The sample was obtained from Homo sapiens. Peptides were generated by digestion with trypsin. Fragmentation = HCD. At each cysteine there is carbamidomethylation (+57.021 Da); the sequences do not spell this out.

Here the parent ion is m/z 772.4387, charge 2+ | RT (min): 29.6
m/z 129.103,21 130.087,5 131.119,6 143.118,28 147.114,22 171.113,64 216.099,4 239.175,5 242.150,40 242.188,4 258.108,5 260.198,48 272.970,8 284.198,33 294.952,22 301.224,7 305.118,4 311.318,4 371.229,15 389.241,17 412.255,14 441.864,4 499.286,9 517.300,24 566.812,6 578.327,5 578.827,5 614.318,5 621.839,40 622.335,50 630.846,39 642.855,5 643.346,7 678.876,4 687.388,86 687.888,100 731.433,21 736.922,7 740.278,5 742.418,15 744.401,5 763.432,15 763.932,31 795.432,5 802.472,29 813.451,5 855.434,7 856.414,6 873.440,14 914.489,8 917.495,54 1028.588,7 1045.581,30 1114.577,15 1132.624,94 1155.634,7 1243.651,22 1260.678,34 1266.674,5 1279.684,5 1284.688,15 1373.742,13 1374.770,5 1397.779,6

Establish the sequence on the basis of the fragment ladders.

The precursor at m/z 772.4387, charge 2+, has a neutral mass of 1542.863 Da.

y-ion series, C-terminus onward, starting at 19.018 (water plus a proton):
y1 147.114: +128.096 = K
y2 260.198: +113.084 = L/I
y3 389.241: +129.043 = E
y4 517.300: +128.059 = Q
y6 731.433: +214.133 = a gap that could be L/I + T
y7 802.472: +71.039 = A
y8 917.495: +115.023 = D
y9 1045.581: +128.086 = K
y10 1132.624: +87.043 = S
y11 1260.678: +128.054 = Q
Going from the last y ion to the whole peptide (MH+): 283.19 = an unread stretch

Beginning at a proton (1.007), read the b ions from the N-terminus:
b2 171.113: +170.106 = a gap that could be A + V, or G + L/I
b3 284.198: +113.085 = L/I
b4 412.255: +128.057 = Q
b5 499.286: +87.031 = S
b7 742.418: +243.132 = a gap that could be D + K, or R + S
b8 813.451: +71.033 = A
b9 914.489: +101.038 = T
b11 1155.634: +241.145 = a gap that could be L/I + Q
b12 1284.688: +129.054 = E
b13 1397.779: +113.091 = L/I
Mass difference, last b ion to MH+ minus H2O: 128.08 = K

Given the precursor mass, the b ion at 914.489 and the y ion at 517.300 break bonds that are 113.09 apart: L/I

Together the steps give <170.106>LQSKDATLQELK, with each open stretch written as its mass. I and L are not distinguished.

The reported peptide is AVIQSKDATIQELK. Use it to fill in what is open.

AV accounts for the 170.106 gap (calc. 170.106).
Calculated mass 1542.862 Da; observed 1542.863 Da.

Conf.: very strong, 99%
Annotated peaks: 147.114 (y1) | 260.198 (y2) | 389.241 (y3) | 517.300 (y4) | 731.433 (y6) | 802.472 (y7) | 917.495 (y8) | 1045.581 (y9) | 1132.624 (y10) | 566.812 (y10++) | 1260.678 (y11) | 630.846 (y11++) | 687.388 (y12++) | 736.922 (y13++) | 171.113 (b2) | 284.198 (b3) | 412.255 (b4) | 499.286 (b5) | 742.418 (b7) | 813.451 (b8) | 914.489 (b9) | 1155.634 (b11) | 578.327 (b11++) | 1284.688 (b12) | 642.855 (b12++) | 1397.779 (b13) | 129.103 (y1-H2O) | 130.087 (y1-NH3) | 242.188 (y2-H2O) | 371.229 (y3-H2O) | 1243.651 (y11-NH3) | 621.839 (y11-H2O++) | 622.335 (y11-NH3++) | 678.876 (y12-NH3++) | 795.432 (b8-H2O) | 1266.674 (b12-H2O) | 143.118 (a2) | 763.432 (precursor-H2O++) | 763.932 (precursor-NH3++) | 216.099 (int(QS)) | 242.150 (int(IQ)) | 258.108 (int(QE)) | 578.827 (b11++ 13C) | 687.888 (y12++ 13C)